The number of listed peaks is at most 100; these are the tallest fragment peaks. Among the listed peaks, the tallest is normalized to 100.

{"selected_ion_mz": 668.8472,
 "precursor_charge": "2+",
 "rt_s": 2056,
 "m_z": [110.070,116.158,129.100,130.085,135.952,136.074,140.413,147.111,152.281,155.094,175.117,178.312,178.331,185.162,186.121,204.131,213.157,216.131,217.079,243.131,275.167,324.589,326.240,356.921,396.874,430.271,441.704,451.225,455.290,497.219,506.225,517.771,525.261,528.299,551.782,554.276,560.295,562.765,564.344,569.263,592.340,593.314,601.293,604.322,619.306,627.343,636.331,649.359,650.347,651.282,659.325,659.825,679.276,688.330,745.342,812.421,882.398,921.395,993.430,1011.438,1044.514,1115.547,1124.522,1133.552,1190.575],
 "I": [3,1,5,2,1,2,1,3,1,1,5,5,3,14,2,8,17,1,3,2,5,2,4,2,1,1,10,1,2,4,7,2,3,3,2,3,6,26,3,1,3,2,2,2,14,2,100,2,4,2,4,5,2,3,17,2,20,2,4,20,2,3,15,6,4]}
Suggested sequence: VLIEHGYSYAGK
ID confidence: 99%
Mods: none
Elemental formula: C62H93N15O18
Residues whose order the peaks leave open: S8-Y9
Assignments:
- imm H, 110.070
- y1-H2O, 129.100
- y1-NH3, 130.085
- imm Y, 136.074
- y1, 147.111
- a2, 185.162
- y2-H2O, 186.121
- y2, 204.131
- b2, 213.157
- internal IE, 243.131
- y3, 275.167
- b3, 326.240
- y8 2+, 441.704
- y9-H2O 2+, 497.219
- y9 2+, 506.225
- y5, 525.261
- y10 2+, 562.765
- a5, 564.344
- b5, 592.340
- y11 2+, 619.306
- b6, 649.359
- y6, 688.330
- y7, 745.342
- b7, 812.421
- y8, 882.398
- y9-H2O, 993.430
- y9, 1011.438
- b9-H2O, 1044.514
- b10-H2O, 1115.547
- y10, 1124.522
- b10, 1133.552
- b11, 1190.575

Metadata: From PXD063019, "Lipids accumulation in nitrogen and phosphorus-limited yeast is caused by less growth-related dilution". Species listed for the study: Yarrowia lipolytica and Rhodotorula toruloides. Experimental condition: strain: IFO0880; material: cells; method: label-free data-dependent acquisition, Orbitrap Fusion Lumos. enzyme=trypsin. Method used for fragmentation: HCD.